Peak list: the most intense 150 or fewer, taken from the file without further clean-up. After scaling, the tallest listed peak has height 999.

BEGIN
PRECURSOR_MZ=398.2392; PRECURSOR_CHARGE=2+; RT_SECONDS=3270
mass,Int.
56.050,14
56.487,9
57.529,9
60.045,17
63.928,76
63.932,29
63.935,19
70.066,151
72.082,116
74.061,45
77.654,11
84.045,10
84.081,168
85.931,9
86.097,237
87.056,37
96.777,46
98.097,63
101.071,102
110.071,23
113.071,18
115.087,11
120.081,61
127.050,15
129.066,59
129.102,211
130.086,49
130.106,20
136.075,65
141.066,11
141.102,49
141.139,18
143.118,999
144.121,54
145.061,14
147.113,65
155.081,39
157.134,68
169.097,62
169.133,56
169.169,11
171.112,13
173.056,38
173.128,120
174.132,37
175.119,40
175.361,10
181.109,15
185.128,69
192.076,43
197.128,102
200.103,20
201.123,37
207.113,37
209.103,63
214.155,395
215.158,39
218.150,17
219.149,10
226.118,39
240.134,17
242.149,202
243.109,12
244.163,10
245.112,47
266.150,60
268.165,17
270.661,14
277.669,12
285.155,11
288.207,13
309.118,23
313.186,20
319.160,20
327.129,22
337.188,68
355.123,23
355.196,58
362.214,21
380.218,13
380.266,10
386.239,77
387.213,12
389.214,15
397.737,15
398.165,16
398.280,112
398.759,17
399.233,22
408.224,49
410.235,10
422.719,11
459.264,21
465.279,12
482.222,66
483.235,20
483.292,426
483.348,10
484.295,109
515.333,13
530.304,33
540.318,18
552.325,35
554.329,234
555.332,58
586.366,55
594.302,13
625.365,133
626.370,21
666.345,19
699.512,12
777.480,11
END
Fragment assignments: y(1) +K 147.113, y(2) +A 218.150, y(4) +PA 386.239, y(5) +P 483.292, y(6) +A 554.329, y(6)^2 277.669, y(7) +A 625.365, b(1) +[Carbamidomethyl]-L 171.112, b(2) +A 242.149, b(3) +A 313.186, b(4) +P 410.235, y(1)-H2O 129.102, y(1)-NH3 130.086, y(2)-NH3 201.123, a(1) 143.118, a(2) 214.155, AP-CO internal 141.102, AP internal 169.097, AAP internal 240.134, APP internal 266.150, AAPP internal 337.188, P immonium 70.066, K-NH3 immonium 84.081, L/I immonium 86.097, y(1)-H2O iso1 130.106, a(1) iso1 144.121, a(2) iso1 215.158, y(5) iso1 484.295, y(6) iso1 555.332, y(7) iso1 626.370
Proposed peptide: [Carbamidomethyl]-LAAPPAAK, strong, 85%
Calculated monoisotopic mass: 794.4650 Da | Precursor error: -1.5 ppm | Backbone bonds with an ion: 6 of 7 | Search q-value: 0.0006

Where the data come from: Sample details: organism: Synechococcus; treatment: cyanophage infection. Digest: trypsin. Data were collected with HCD fragmentation on Q Exactive.